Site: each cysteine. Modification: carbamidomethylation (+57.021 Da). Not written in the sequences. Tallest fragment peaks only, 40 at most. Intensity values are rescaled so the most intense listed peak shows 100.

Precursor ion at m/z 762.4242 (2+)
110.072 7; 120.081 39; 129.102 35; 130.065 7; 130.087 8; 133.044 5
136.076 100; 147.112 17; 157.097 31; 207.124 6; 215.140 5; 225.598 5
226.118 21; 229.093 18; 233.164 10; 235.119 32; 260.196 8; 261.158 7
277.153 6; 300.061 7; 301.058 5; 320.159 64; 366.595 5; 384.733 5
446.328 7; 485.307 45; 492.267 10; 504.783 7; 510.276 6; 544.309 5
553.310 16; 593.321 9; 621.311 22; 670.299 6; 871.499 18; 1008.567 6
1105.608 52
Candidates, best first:
#1 [+43.0058]-LYVPHSLWPQIK | 0.99
Modified residues: carbamylation on the N-terminus; Formula: C74H110N18O17; Cleavages seen: 8 of 11; Organism: Homo sapiens; Measured neutral mass: 1522.834 Da; Order not fixed by the main ion series: S6-W8, P9-Q10
Matched peaks: imm H at 110.072; a_1 at 129.102; y_1-NH3 at 130.087; imm Y at 136.076; y_1 at 147.112; b_1 at 157.097; int. PH-CO at 207.124; int. PQ at 226.118; int. PH at 235.119; y_2 at 260.196; b_2 at 320.159; y_4 at 485.307; y_8++ at 504.783; y_9-H2O++ at 544.309; y_9++ at 553.310; int. PHSLW at 621.311; y_7 at 871.499; y_8 at 1008.567; y_9 at 1105.608

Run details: The sample comes from Homo sapiens. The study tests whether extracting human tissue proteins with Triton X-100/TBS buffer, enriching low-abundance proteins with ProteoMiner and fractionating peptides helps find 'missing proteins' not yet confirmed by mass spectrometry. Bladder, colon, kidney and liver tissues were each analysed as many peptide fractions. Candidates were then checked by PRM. The digestion used trypsin. Dissociation method: HCD.